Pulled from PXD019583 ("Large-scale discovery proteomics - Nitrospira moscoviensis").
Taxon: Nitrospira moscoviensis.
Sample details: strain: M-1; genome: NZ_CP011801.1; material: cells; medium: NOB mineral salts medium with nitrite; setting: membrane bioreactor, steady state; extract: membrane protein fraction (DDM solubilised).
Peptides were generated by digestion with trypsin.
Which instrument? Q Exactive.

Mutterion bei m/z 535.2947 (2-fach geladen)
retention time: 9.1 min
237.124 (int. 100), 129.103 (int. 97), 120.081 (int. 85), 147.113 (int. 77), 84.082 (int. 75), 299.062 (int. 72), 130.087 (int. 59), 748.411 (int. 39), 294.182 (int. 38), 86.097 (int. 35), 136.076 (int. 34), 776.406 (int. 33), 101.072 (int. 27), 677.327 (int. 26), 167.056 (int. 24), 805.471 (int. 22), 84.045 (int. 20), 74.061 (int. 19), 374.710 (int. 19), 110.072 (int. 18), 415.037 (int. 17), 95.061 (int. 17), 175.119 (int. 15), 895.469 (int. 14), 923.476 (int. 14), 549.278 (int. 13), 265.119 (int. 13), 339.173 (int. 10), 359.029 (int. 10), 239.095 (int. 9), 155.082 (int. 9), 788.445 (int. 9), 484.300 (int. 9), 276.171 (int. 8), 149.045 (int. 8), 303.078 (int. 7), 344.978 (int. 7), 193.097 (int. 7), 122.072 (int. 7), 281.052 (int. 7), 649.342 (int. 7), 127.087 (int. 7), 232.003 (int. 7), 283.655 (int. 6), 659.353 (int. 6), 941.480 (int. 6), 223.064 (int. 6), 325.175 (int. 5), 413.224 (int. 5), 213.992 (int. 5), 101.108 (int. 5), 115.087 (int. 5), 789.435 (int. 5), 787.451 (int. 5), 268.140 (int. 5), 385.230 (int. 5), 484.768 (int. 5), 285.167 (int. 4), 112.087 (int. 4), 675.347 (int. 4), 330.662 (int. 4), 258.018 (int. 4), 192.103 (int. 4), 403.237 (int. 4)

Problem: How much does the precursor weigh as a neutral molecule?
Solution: Subtract 1.00728 from the m/z and multiply the result by 2: 1068.575 Da.

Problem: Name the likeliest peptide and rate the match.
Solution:
1. TYQRQVFK (0.99)

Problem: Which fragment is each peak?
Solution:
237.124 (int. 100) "a2", 129.103 (int. 97) "y1-H2O", 120.081 (int. 85) "imm(F)", 147.113 (int. 77) "y1", 84.082 (int. 75) "imm(K-NH3)", 299.062 (int. 72) "?", 130.087 (int. 59) "y1-NH3", 748.411 (int. 39) "a6", 294.182 (int. 38) "y2", 86.097 (int. 35) "?", 136.076 (int. 34) "imm(Y)", 776.406 (int. 33) "b6", 101.072 (int. 27) "imm(Q)", 677.327 (int. 26) "?", 167.056 (int. 24) "?", 805.471 (int. 22) "y6", 84.045 (int. 20) "imm(Q-NH3)", 74.061 (int. 19) "a1", 374.710 (int. 19) "?", 110.072 (int. 18) "?", 415.037 (int. 17) "?", 95.061 (int. 17) "?", 175.119 (int. 15) "?", 895.469 (int. 14) "?", 923.476 (int. 14) "b7", 549.278 (int. 13) "b4", 265.119 (int. 13) "b2", 339.173 (int. 10) "b5++", 359.029 (int. 10) "?", 239.095 (int. 9) "?", 155.082 (int. 9) "?", 788.445 (int. 9) "y6-NH3", 484.300 (int. 9) "?", 276.171 (int. 8) "y2-H2O", 149.045 (int. 8) "?", 303.078 (int. 7) "?", 344.978 (int. 7) "?", 193.097 (int. 7) "?", 122.072 (int. 7) "?", 281.052 (int. 7) "?", 649.342 (int. 7) "?", 127.087 (int. 7) "?", 232.003 (int. 7) "?", 283.655 (int. 6) "?", 659.353 (int. 6) "?", 941.480 (int. 6) "?", 223.064 (int. 6) "?", 325.175 (int. 5) "?", 413.224 (int. 5) "internal QRQ", 213.992 (int. 5) "?", 101.108 (int. 5) "imm(K)", 115.087 (int. 5) "?", 789.435 (int. 5) "?", 787.451 (int. 5) "?", 268.140 (int. 5) "?", 385.230 (int. 5) "?", 484.768 (int. 5) "y7++", 285.167 (int. 4) "internal QR", 112.087 (int. 4) "imm(R-NH3)", 675.347 (int. 4) "?", 330.662 (int. 4) "b5-NH3++", 258.018 (int. 4) "?", 192.103 (int. 4) "?", 403.237 (int. 4) "y6++"

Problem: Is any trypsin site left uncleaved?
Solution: The sequence shows 1: after R4.

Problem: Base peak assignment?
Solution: The peak at m/z 237.124 is a2: the first 2 residues (TY), charge 1+, minus CO.

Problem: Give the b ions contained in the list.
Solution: b2, b4, b5, b6 and b7.